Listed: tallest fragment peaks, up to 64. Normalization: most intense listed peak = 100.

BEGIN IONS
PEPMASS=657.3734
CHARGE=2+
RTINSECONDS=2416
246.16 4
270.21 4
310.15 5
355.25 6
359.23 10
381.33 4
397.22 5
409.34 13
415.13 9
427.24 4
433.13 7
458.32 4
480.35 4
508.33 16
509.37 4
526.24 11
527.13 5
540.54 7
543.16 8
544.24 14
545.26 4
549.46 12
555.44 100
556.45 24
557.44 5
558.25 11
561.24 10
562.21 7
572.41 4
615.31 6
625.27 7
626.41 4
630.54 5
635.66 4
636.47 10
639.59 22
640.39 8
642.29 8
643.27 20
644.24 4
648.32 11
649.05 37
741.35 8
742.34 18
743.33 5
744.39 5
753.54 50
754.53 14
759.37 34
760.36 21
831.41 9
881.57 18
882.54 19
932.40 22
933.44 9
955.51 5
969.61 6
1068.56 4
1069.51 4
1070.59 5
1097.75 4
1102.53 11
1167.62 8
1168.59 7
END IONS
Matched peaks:
ion	m/z
y2 +VK	246.16
y3 +L	359.23
y4 +V	458.32
y5 +P	555.44
y7 +VV	753.54
y8 +Q	881.57
y10 +SE	1097.75
y10++	549.46
b4	433.13
b5 +Q	561.24
b7 +VV	759.37
b9 +PV	955.51
b10 +L	1068.56
b11 +V	1167.62
y6-H2O	636.47
b4-H2O	415.13
b5-H2O	543.16
b5-NH3	544.24
b6-H2O	642.29
b6-NH3	643.27
b7-H2O	741.35
b7-NH3	742.34
p-H2O++	648.32
b5-NH3 isotope	545.26
y5 isotope	556.45
b6-NH3 isotope	644.24
b7-NH3 isotope	743.33
y7 isotope	754.53
b7 isotope	760.36
b11 isotope	1168.59
Putative IDs:
  DTSEQVVPVLVK	confident, 99%
Matched intensity: 61%
Cleavages seen: 8 of 11
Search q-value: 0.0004
Measured neutral mass: 1312.732 Da
Cleavage: one end was not made by the enzyme
Stretches of unproven order: D1-T2, S3-E4

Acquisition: Recorded for this sample: run type: standard; material: synthetic tryptic peptide pool. Setup: Orbitrap Fusion ETD, CID. MS2 resolution: low (0.5 m/z tolerance). Sample: chemically synthesised peptides.